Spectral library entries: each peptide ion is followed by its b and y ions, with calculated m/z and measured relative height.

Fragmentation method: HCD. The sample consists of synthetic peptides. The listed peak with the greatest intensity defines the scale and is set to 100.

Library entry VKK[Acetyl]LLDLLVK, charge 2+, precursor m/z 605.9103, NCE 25
m=147.113;h=18.0 <y1>
m=228.171;h=31.0 <b2>
m=246.181;h=12.0 <y2>
m=359.265;h=2.0 <y3>
m=398.276;h=23.0 <b3>
m=472.349;h=29.0 <y4>
m=483.323;h=5.0 <b8++>
m=492.329;h=11.0 <y8++>
m=511.360;h=9.0 <b4>
m=532.858;h=2.0 <b9++>
m=556.376;h=47.0 <y9++>
m=587.376;h=11.0 <y5>
m=624.444;h=6.0 <b5>
m=700.460;h=20.0 <y6>
m=739.471;h=22.0 <b6>
m=813.544;h=40.0 <y7>
m=852.555;h=7.0 <b7>
m=965.639;h=20.0 <b8>
m=983.650;h=100.0 <y8>
m=1064.708;h=22.0 <b9>

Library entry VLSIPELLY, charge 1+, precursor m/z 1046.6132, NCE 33
m=213.160;h=35.0 <b2>
m=295.165;h=9.0 <y2>
m=300.192;h=51.0 <b3>
m=408.249;h=10.0 <y3>
m=413.276;h=5.0 <b4>
m=634.345;h=100.0 <y5>
m=639.371;h=13.0 <b6>
m=747.429;h=7.0 <y6>
m=752.455;h=7.0 <b7>

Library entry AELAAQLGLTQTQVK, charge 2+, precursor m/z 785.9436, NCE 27
m=147.113;h=6.0 <y1>
m=201.087;h=23.0 <b2>
m=246.181;h=6.0 <y2>
m=314.171;h=34.0 <b3>
m=374.240;h=5.0 <y3>
m=385.208;h=24.0 <b4>
m=456.245;h=16.0 <b5>
m=475.287;h=11.0 <y4>
m=558.325;h=2.0 <y10++>
m=584.304;h=19.0 <b6>
m=593.843;h=2.0 <y11++>
m=603.346;h=10.0 <y5>
m=685.904;h=4.0 <y13++>
m=697.388;h=16.0 <b7>
m=704.394;h=27.0 <y6>
m=754.409;h=5.0 <b8>
m=817.478;h=14.0 <y7>
m=867.493;h=3.0 <b9>
m=874.499;h=100.0 <y8>
m=968.541;h=2.0 <b10>
m=987.583;h=48.0 <y9>
m=1115.642;h=30.0 <y10>
m=1186.679;h=31.0 <y11>
m=1257.716;h=14.0 <y12>
m=1370.800;h=2.0 <y13>

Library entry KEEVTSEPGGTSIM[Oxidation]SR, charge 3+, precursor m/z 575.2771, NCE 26
m=262.151;h=2.0 <y2>
m=305.155;h=2.0 <y5++>
m=355.679;h=2.0 <y6++>
m=384.189;h=2.0 <y7++>
m=387.187;h=1.0 <b3>
m=402.193;h=1.0 <b7++>
m=409.186;h=5.0 <y3>
m=461.227;h=100.0 <y9++>
m=486.256;h=4.0 <b4>
m=507.741;h=4.0 <b10++>
m=522.270;h=7.0 <y4>
m=558.264;h=3.0 <b11++>
m=569.264;h=17.0 <y11++>
m=587.304;h=7.0 <b5>
m=609.302;h=17.0 <y5>
m=674.336;h=7.0 <b6>
m=710.350;h=6.0 <y6>
m=767.372;h=9.0 <y7>
m=803.378;h=56.0 <b7>
m=824.393;h=14.0 <y8>
m=921.446;h=14.0 <y9>
m=957.452;h=3.0 <b9>
m=1014.474;h=4.0 <b10>
m=1115.521;h=2.0 <b11>

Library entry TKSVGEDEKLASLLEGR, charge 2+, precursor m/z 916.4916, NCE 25
m=175.119;h=5.0 <y1>
m=230.150;h=8.0 <b2>
m=232.140;h=16.0 <y2>
m=317.182;h=4.0 <b3>
m=361.183;h=6.0 <y3>
m=416.250;h=9.0 <b4>
m=473.272;h=3.0 <b5>
m=474.267;h=7.0 <y4>
m=587.351;h=5.0 <y5>
m=602.314;h=9.0 <b6>
m=615.838;h=1.0 <y11++>
m=674.383;h=13.0 <y6>
m=708.870;h=7.0 <y13++>
m=717.341;h=22.0 <b7>
m=745.420;h=19.0 <y7>
m=758.404;h=21.0 <y14++>
m=801.920;h=100.0 <y15++>
m=846.384;h=8.0 <b8>
m=858.504;h=17.0 <y8>
m=865.968;h=5.0 <y16++>
m=974.479;h=11.0 <b9>
m=986.599;h=12.0 <y9>
m=1087.563;h=9.0 <b10>
m=1115.642;h=23.0 <y10>
m=1158.600;h=8.0 <b11>
m=1230.669;h=14.0 <y11>
m=1245.632;h=2.0 <b12>
m=1358.716;h=3.0 <b13>
m=1359.711;h=7.0 <y12>
m=1416.733;h=24.0 <y13>
m=1471.800;h=3.0 <b14>
m=1515.801;h=5.0 <y14>
m=1600.843;h=10.0 <b15>
m=1602.833;h=13.0 <y15>
m=1657.864;h=2.0 <b16>

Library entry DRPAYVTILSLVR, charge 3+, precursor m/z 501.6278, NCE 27
m=175.119;h=5.0 <y1>
m=272.135;h=2.0 <b2>
m=274.187;h=7.0 <y2>
m=294.197;h=7.0 <y5++>
m=350.739;h=3.0 <y6++>
m=351.682;h=5.0 <b6++>
m=387.271;h=14.0 <y3>
m=401.263;h=2.0 <y7++>
m=402.206;h=23.0 <b7++>
m=440.225;h=6.0 <b4>
m=458.748;h=4.0 <b8++>
m=474.303;h=81.0 <y4>
m=515.290;h=3.0 <b9++>
m=558.806;h=2.0 <b10++>
m=587.388;h=100.0 <y5>
m=603.289;h=43.0 <b5>
m=700.472;h=24.0 <y6>
m=702.357;h=32.0 <b6>
m=801.519;h=27.0 <y7>
m=803.405;h=37.0 <b7>
m=916.489;h=23.0 <b8>

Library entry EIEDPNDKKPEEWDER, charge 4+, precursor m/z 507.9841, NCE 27
m=175.119;h=3.0 <y1>
m=243.134;h=3.0 <b2>
m=304.162;h=24.0 <y2>
m=419.188;h=4.0 <y3>
m=480.707;h=5.0 <y7++>
m=482.560;h=2.0 <y11+++>
m=514.911;h=100.0 <y12+++>
m=544.754;h=2.0 <y8++>
m=553.253;h=37.0 <y13+++>
m=584.256;h=2.0 <b5>
m=596.267;h=46.0 <y14+++>
m=605.268;h=3.0 <y4>
m=608.801;h=6.0 <y9++>
m=633.962;h=2.0 <y15+++>
m=666.315;h=3.0 <y10++>
m=723.336;h=5.0 <y11++>
m=734.310;h=3.0 <y5>
m=771.863;h=10.0 <y12++>
m=960.406;h=3.0 <y7>

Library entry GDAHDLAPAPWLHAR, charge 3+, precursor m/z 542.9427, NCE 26
m=175.119;h=4.0 <y1>
m=192.111;h=4.0 <y3++>
m=383.215;h=22.0 <y3>
m=389.180;h=32.0 <b8++>
m=390.219;h=100.0 <y6++>
m=424.698;h=10.0 <b9++>
m=473.225;h=11.0 <b10++>
m=474.264;h=16.0 <y8++>
m=496.179;h=6.0 <b5>
m=496.299;h=24.0 <y4>
m=509.783;h=5.0 <y9++>
m=566.265;h=5.0 <b11++>
m=609.263;h=11.0 <b6>
m=623.838;h=5.0 <y11++>
m=680.300;h=44.0 <b7>
m=682.378;h=23.0 <y5>
m=779.431;h=52.0 <y6>
m=785.400;h=5.0 <y14++>
m=848.390;h=38.0 <b9>
m=850.468;h=7.0 <y7>

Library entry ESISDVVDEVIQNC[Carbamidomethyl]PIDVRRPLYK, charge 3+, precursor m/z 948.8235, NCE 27
m=147.113;h=1.5 <y1>
m=217.082;h=10.3 <b2>
m=466.295;h=4.4 <y7++>
m=532.225;h=7.4 <b5>
m=628.877;h=4.4 <y10++>
m=631.293;h=5.9 <b6>
m=708.893;h=4.4 <y11++>
m=730.362;h=4.4 <b7>
m=765.914;h=10.3 <y12++>
m=829.943;h=23.5 <y13++>
m=886.485;h=29.4 <y14++>
m=931.584;h=8.8 <y7>
m=936.020;h=20.6 <y15++>
m=1000.541;h=25.0 <y16++>
m=1058.054;h=75.0 <y17++>
m=1107.589;h=100.0 <y18++>
m=1157.123;h=32.3 <y19++>
m=1214.636;h=27.9 <y20++>
m=1258.152;h=66.2 <y21++>
m=1314.694;h=8.8 <y22++>